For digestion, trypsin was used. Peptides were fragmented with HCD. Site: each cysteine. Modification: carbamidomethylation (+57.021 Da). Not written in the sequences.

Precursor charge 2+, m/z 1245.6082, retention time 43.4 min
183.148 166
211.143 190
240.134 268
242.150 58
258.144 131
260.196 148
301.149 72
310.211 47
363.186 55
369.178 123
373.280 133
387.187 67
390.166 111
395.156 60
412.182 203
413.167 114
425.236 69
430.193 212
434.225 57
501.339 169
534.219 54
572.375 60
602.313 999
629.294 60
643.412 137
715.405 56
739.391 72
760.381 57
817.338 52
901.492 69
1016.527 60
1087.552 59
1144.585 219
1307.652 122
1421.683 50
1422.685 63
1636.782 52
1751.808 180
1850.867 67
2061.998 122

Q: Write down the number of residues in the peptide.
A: It has 23 residues.

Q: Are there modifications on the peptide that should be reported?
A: Yes, specifically carbamylation on the N-terminus.

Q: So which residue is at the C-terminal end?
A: Lysine (K)

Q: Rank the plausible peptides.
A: [Carbamyl]-EKEPIVDNTNYGADEEAAGALLK - 98%

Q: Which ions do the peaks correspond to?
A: y2 +LK = 260.196 | y3 +L = 373.280 | y5 +GA = 501.339 | y6 +A = 572.375 | y7 +A = 643.412 | y9 +EE = 901.492 | y10 +D = 1016.527 | y11 +A = 1087.552 | y12 +G = 1144.585 | y13 +Y = 1307.652 | y14 +N = 1421.683 | y16 +NT = 1636.782 | y17 +D = 1751.808 | y18 +V = 1850.867 | b2 +[Carbamyl]-EK = 301.149 | b3 +E = 430.193 | b6 +PIV = 739.391 | b3-H2O = 412.182 | b3-NH3 = 413.167 | int PI-CO = 183.148 | int PI = 211.143 | int KE-H2O = 240.134 | int GAL = 242.150 | int KE = 258.144 | int PIV = 310.211 | int PIVD = 425.236 | y14 M+1 = 1422.685

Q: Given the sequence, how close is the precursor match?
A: Calculated m/z: 1245.6034; error: +3.9 ppm.